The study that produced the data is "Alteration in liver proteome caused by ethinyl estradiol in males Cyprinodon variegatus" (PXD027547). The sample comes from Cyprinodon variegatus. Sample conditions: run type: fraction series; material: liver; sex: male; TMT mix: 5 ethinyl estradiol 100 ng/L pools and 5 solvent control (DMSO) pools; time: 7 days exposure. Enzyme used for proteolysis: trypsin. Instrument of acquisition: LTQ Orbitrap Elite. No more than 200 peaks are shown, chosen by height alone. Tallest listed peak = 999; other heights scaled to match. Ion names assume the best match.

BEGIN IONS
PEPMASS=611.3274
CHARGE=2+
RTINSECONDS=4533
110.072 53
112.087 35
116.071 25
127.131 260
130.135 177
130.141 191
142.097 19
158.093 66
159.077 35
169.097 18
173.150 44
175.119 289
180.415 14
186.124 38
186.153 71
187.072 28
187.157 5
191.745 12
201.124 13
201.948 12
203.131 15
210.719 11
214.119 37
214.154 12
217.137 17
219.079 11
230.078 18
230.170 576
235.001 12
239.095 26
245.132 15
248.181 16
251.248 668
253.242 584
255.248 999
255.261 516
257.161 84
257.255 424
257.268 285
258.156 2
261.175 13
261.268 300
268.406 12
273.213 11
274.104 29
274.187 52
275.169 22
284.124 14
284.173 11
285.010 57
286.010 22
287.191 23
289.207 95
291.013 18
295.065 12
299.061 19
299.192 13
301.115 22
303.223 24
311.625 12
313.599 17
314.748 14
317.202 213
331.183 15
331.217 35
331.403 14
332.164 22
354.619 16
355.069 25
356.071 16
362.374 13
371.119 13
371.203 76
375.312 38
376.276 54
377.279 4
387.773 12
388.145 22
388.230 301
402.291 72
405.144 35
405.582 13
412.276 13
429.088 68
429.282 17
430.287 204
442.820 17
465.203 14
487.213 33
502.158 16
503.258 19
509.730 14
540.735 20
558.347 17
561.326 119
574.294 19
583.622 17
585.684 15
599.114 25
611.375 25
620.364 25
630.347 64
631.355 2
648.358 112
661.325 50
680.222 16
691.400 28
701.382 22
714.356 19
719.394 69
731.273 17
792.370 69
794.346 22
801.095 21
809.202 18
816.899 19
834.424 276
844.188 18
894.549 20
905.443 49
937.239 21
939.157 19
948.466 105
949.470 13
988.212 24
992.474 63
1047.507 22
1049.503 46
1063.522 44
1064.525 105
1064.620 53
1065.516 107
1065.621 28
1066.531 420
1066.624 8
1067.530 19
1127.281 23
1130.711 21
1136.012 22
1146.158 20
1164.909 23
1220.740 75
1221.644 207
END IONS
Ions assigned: Imm-R-NH3 = 112.087; reporter ion = 127.131; reporter ion = 130.135; reporter ion = 130.141; y1-NH3 = 158.093; y1 = 175.119; cleaved tag = 230.170; y2-NH3 = 257.161; int(SAD) = 274.104; y2 = 274.187; a1 = 289.207; int(ADN) = 301.115; b1 = 317.202; int(LMS) = 332.164; y3-NH3 = 371.203; int(SADN) = 388.145; y3 = 388.230; a2 = 402.291; int(MSAD) = 405.144; b2-H2O = 412.276; b2 = 430.287; y4 = 503.258; b3 = 561.326; y5 = 574.294; a4 = 620.364; b4-H2O = 630.347; b4-H2O 13C = 631.355; b4 = 648.358; y6 = 661.325; a5 = 691.400; b5-H2O = 701.382; b5 = 719.394; y7 = 792.370; b6 = 834.424; y8 = 905.443; b7 = 948.466; b7 13C = 949.470; parent = 1221.644
Candidate: (+229.16)-SLMSADNVR
ID confidence: 0.99
Modified residues: a TMT 6/10/11-plex tag on the N-terminus
Molecular formula: C47[13C]4H89N14[15N]O17S
Theoretical neutral mass: 1220.6386 Da
Precursor mass error: +1.3 ppm
Backbone bonds with an ion: 8 of 8
Precursor neutral mass: 1220.640 Da
Order not fixed by the main ion series: none